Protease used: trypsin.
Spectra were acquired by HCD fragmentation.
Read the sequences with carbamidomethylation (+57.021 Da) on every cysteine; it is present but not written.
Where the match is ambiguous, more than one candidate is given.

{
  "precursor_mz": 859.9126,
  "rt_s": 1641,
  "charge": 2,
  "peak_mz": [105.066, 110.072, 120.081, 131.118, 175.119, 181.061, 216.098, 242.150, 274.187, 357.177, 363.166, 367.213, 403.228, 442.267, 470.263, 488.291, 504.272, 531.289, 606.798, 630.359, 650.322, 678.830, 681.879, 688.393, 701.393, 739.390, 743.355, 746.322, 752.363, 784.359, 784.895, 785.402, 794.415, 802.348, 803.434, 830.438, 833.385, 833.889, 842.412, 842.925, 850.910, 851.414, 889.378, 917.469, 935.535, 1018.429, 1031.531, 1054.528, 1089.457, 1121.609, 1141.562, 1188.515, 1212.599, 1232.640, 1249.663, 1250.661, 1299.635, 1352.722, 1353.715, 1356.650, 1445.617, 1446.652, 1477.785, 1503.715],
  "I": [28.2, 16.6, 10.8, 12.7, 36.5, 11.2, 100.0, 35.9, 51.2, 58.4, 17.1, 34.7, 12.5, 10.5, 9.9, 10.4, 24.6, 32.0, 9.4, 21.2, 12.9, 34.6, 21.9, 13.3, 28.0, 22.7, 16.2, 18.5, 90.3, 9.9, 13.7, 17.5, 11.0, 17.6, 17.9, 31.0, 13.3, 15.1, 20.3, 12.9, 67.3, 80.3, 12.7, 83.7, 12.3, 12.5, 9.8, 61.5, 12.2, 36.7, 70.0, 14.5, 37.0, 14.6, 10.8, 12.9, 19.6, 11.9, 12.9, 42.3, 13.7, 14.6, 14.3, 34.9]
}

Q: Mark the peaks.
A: [(216.098, "b2"), (752.363, "y14(2+)"), (917.469, "y8"), (851.414, "prec-18(2+)+i"), (1141.562, "y10"), (850.910, "prec-18(2+)"), (1054.528, "y9"), (357.177, "internal VQE"), (274.187, "y2"), (1356.650, "y13"), (1212.599, "y11"), (175.119, "y1"), (1503.715, "y14"), (678.830, "y13(2+)"), (531.289, "y4"), (830.438, "y7"), (701.393, "y6"), (630.359, "y5"), (1299.635, "y12"), (802.348, "b8"), (363.166, "b3"), (110.072, "imm H"), (743.355, "y14-18(2+)"), (1188.515, "b12"), (1445.617, "b14"), (650.322, "y12(2+)"), (889.378, "b9"), (1018.429, "b10"), (403.228, "y3"), (1089.457, "b11"), (120.081, "imm F"), (606.798, "y11(2+)")]

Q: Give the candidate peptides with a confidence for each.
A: SQFGSASHSEAVQEVR, 0.99

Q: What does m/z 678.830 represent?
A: The peak at m/z 678.830 is the ion y13(2+), which here means the last 13 residues (GSASHSEAVQEVR), charge 2+.

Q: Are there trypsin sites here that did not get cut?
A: None present.